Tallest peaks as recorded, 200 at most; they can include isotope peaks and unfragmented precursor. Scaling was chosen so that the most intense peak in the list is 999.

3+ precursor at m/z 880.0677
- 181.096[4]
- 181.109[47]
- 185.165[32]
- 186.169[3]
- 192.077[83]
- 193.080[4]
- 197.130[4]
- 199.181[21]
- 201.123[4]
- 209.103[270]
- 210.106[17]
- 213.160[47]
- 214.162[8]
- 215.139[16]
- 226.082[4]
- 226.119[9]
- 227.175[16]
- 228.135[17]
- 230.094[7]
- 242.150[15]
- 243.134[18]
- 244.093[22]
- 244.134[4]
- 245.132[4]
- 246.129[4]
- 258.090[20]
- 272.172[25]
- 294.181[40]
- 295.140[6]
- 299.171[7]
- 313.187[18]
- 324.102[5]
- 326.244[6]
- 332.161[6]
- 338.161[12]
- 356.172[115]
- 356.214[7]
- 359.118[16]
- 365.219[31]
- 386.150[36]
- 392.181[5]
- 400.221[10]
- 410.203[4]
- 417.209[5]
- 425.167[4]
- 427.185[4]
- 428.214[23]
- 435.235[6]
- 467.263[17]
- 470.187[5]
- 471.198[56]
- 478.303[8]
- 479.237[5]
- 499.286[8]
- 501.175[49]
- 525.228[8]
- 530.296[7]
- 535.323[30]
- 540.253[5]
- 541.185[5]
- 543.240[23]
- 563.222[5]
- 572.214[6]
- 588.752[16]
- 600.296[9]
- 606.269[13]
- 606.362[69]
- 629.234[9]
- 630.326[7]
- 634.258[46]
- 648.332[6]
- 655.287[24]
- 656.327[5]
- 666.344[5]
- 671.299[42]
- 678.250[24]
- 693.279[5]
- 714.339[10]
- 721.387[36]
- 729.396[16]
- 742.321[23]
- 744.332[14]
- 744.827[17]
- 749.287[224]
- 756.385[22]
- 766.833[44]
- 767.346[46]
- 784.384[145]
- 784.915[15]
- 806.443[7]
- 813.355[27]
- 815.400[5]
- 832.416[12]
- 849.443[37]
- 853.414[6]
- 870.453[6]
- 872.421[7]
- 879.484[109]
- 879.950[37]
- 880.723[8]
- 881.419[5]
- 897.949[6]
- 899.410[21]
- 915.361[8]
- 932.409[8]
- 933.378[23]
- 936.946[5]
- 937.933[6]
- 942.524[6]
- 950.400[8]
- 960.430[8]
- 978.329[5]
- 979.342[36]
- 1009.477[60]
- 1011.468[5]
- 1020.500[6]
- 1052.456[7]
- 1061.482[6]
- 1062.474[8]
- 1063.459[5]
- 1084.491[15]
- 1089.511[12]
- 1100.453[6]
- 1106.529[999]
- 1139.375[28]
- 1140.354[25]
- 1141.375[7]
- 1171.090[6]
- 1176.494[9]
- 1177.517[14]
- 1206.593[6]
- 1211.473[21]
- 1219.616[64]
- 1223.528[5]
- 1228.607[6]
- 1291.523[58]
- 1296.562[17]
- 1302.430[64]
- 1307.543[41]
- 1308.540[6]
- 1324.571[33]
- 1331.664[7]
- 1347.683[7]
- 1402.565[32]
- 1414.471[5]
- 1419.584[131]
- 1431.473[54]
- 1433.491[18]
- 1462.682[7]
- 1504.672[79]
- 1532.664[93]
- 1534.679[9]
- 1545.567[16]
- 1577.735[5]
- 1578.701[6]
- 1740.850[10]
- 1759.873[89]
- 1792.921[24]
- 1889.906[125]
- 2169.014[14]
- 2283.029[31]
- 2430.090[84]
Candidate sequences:
  AHFDYDPSKDDQIPC[+57.0215]QDAGLAFK, 99%
Elemental formula: C116H168N30O39S | Explained intensity: 65% | Bonds covered: 19 of 22 | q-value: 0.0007 | Protein match: Membrane palmitoylated protein 2 (NEMVEDRAFT_v1g116416, A7SFE0) | Neutral mass: 2637.181 Da | Residues whose order the peaks leave open: A1-H2, P7-S8, F22-K23
Peaks accounted for:
294.181 → y2 +FK
365.219 → y3 +A
478.303 → y4 +L
535.323 → y5 +G
606.362 → y6 +A
721.387 → y7 +D
849.443 → y8 +Q
1009.477 → y9 +C[+57.0215]
1106.529 → y10 +P
1219.616 → y11 +I
1347.683 → y12 +Q
1577.735 → y14 +DD
853.414 → y15++ +K
1889.906 → y17 +PS
1084.491 → y19++ +YD
2283.029 → y20 +D
2430.090 → y21 +F
209.103 → b2 +AH
356.172 → b3 +F
471.198 → b4 +D
634.258 → b5 +Y
749.287 → b6 +D
933.378 → b8 +PS
1176.494 → b10 +KD
588.752 → b10++
1291.523 → b11 +D
1419.584 → b12 +Q
1532.664 → b13 +I
766.833 → b13++
832.416 → y8-NH3
1089.511 → y10-NH3
936.946 → y17-NH3++
338.161 → b3-H2O
915.361 → b8-H2O
1402.565 → b12-NH3
950.400 → b16-H2O++
181.109 → a2
606.269 → a5
1504.672 → a13
230.094 → int. PC[+57.0215]-CO
242.150 → int. QI
244.093 → int. DQ
258.090 → int. PC[+57.0215]
313.187 → int. PSK
359.118 → int. DDQ
386.150 → int. PC[+57.0215]Q
428.214 → int. DPSK
501.175 → int. PC[+57.0215]QD
543.240 → int. PSKDD
563.222 → int. HFDY
572.214 → int. PC[+57.0215]QDA
629.234 → int. PC[+57.0215]QDAG
671.299 → int. PSKDDQ
210.106 → b2 M+1

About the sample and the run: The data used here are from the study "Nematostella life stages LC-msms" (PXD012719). The biological material was derived from Nematostella vectensis. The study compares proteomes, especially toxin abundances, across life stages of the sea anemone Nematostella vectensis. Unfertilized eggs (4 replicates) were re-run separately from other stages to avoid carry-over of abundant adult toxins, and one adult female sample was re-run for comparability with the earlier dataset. The proteins were cleaved with trypsin. The instrument was Q Exactive. The software merged each recognised isotope cluster into one peak at charge 1.